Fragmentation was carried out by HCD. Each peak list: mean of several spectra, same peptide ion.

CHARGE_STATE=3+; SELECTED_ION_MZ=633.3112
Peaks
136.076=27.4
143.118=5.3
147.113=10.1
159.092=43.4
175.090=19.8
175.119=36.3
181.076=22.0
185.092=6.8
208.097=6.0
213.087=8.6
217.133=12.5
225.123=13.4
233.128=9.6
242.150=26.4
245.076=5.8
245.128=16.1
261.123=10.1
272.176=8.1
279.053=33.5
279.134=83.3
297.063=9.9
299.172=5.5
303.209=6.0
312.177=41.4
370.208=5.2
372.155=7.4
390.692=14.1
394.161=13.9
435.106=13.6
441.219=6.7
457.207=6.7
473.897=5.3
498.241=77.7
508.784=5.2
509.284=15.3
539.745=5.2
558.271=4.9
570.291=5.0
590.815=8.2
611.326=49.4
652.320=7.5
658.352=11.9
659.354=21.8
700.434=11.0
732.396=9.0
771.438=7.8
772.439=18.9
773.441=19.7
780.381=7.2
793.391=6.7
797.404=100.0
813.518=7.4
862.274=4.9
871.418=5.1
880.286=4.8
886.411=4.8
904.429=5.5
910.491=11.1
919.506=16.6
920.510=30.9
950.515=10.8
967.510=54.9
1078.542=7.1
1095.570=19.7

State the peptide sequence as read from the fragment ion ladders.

Precursor (3+) at m/z 633.3112: neutral mass 1896.912 Da.

Here is the y series, read from the C-terminus and starting from water plus a proton (19.018):
y1 175.119: +156.101 = R
y2 312.177: +137.058 = H
y3 441.219: +129.042 = E
y4 498.241: +57.022 = G
y5 611.326: +113.085 = L/I
y6 797.404: +186.078 = W
y7 910.491: +113.087 = L/I
y8 967.510: +57.019 = G
y9 1095.570: +128.060 = Q
MH+ - last y ion: 802.35 = an unread stretch

These steps get as far as [802.35 Da]QGLWLGEHR, leaving the gaps open. Mass does not tell L from I, so L stands for either.

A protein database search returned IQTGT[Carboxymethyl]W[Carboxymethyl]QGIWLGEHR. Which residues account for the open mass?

802.35: IQTGT[Carboxymethyl]W[Carboxymethyl], 802.350 by calculation
Whole peptide: calculated 1896.912 Da, measured 1896.912.

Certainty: 0.99
Ion assignments: 159.092 is immonium W; 175.119 is y1; 225.123 is b2-NH3; 242.150 is b2; 299.172 is int(QGI); 312.177 is y2; 390.692 is y6-NH3²⁺; 441.219 is y3; 498.241 is y4; 611.326 is y5; 780.381 is y6-NH3; 797.404 is y6; 910.491 is y7; 967.510 is y8; 1078.542 is y9-NH3; 1095.570 is y9